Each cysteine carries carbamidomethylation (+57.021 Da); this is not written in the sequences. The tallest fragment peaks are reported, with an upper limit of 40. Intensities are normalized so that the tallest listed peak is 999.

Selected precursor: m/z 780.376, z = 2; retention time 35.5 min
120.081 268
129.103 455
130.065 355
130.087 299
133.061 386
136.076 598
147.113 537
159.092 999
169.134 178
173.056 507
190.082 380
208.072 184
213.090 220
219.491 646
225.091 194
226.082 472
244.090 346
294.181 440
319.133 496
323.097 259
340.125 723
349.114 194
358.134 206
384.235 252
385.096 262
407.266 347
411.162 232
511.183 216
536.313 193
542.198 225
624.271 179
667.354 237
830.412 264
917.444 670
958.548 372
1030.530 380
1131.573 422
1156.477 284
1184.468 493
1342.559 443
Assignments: 147.11 y1, 294.18 y2, 407.27 y3, 536.31 y4, 667.35 y5, 830.41 y6, 917.44 y7, 1030.53 y8, 1131.57 y9, 244.09 b2, 358.13 b3, 129.10 y1-H2O, 130.09 y1-NH3, 226.08 b2-H2O, 340.13 b3-H2O, 411.16 b4-H2O, 511.18 int(SYME), 120.08 Imm-F, 136.08 Imm-Y
Top hit: ENNATLSYMELFK
Chance of being right: 99%
Other contenders: none
Theoretical neutral mass: 1558.7337 Da | Bond coverage: 11 of 12 | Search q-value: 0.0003 | Taxon: Plasmodium falciparum

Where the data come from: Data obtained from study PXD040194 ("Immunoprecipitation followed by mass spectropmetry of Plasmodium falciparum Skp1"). The material is from Plasmodium falciparum 3D7. Proteins were proteolysed with trypsin. Spectra from Q Exactive HF, fragmentation method HCD.